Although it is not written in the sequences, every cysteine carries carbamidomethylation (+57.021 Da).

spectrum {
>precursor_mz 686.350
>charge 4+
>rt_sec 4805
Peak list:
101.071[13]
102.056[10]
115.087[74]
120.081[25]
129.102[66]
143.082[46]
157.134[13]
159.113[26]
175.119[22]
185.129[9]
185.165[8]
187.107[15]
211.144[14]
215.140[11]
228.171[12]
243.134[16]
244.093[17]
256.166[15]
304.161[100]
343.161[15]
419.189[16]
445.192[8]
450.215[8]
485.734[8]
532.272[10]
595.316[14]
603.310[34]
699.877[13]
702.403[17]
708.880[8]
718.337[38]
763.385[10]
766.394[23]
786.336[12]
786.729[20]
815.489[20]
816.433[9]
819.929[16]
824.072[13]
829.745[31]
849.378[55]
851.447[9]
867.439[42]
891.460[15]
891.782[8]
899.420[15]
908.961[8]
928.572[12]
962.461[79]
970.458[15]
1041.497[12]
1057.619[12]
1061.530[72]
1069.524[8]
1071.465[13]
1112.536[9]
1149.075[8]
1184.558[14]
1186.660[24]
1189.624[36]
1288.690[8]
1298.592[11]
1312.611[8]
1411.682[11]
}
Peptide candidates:
1. AALEQREQDAVDQVKVIMDALDER: 99%
PTMs: none
Molecular formula: C114H192N34O42S
Theoretical neutral mass: 2741.3654 Da
Explained intensity: 67%
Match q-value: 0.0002
Observed mass: 2741.371 Da
Fragment matches:
- 304.16: y2
- 962.46: y8
- 115.09: a2
- 1061.53: y9
- 849.38: y7
- 143.08: b2
- 867.44: y22+++
- 718.34: y6
- 1189.62: y10
- 603.31: y5
- 829.75: y21+++
- 766.39: y13++
- 175.12: y1
- 786.73: y20+++
- 244.09: QD internal
- 243.13: LE internal
- 419.19: y3
- 256.17: b3
- 343.16: VDQ internal
- 595.32: y10++
- 699.88: y12-H2O++
- 157.13: AL-CO internal
- 101.07: imm Q
- 1041.50: b9
- 228.17: a3
- 215.14: LE-CO internal
- 532.27: y4
- 102.06: imm E
- 851.45: y15++
- 185.13: AL internal
- 1112.54: b10
- 1288.69: y11
- 908.96: y16++
- 708.88: y12++

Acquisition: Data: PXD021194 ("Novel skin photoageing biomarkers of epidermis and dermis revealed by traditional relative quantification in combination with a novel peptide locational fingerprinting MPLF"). Sampled organism(s): Homo sapiens. Sample conditions: material: skin epidermis. Protease for the digest: trypsin. Instrument: Q Exactive; fragmentation: HCD.